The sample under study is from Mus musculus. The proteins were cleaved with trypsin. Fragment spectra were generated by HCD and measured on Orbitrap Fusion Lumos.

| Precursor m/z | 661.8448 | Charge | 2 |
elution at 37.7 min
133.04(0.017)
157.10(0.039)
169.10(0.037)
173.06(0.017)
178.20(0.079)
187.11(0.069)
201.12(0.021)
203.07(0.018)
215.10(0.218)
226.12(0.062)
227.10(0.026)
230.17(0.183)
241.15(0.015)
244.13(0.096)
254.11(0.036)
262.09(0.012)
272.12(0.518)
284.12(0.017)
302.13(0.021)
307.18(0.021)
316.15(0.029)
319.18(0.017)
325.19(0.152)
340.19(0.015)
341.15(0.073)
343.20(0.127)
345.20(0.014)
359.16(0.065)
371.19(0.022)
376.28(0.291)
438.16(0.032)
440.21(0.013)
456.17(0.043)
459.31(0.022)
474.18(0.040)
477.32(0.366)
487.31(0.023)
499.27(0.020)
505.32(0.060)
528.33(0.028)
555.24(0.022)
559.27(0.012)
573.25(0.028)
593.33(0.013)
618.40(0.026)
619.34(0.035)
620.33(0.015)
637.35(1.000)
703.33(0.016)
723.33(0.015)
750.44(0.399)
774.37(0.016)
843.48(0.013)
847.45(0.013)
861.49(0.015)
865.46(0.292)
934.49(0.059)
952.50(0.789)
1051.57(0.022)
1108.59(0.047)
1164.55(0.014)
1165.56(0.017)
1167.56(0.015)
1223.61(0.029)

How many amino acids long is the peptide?
10 residues.

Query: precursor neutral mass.
It comes to 1321.675 Da, via (m/z − 1.00728) × 2.

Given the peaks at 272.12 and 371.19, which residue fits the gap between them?
The observed gap, 99.07, agrees with the residue mass of valine (V), 99.07.

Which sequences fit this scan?
1. VDGVSDIC[+57.0215]TK[+229.1629] - 0.99

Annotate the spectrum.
{"imm. C(cam)": 133.04, "int. GV": 157.10, "int. DG": 173.06, "a2+": 187.11, "int. SD": 203.07, "b2+": 215.10, "tag ion": 230.17, "a3+": 244.13, "b3-H2O+": 254.11, "int. C[+57.0215]T": 262.09, "b3+": 272.12, "int. VSD-H2O": 284.12, "int. VSD": 302.13, "int. SDI": 316.15, "a4+": 343.20, "int. DGVS": 359.16, "b4+": 371.19, "y1+": 376.28, "b5-H2O+": 440.21, "y2-H2O+": 459.31, "y2+": 477.32, "b6-H2O+": 555.24, "b6+": 573.25, "y3-H2O+": 619.34, "y3-NH3+": 620.33, "y3+": 637.35, "y4+": 750.44, "y5-H2O+": 847.45, "y5+": 865.46, "y6-H2O+": 934.49, "y6+": 952.50, "y7+": 1051.57, "y8+": 1108.59, "y9+": 1223.61}

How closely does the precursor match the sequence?
Theoretical m/z 661.8448; mass error 0.0 ppm.

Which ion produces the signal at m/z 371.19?
The peak at m/z 371.19 is assigned to b4+, which represents the first 4 residues (VDGV), charge 1+.

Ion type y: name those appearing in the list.
y1, y2, y3, y4, y5, y6, y7, y8 and y9.

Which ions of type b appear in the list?
b2, b3, b4 and b6.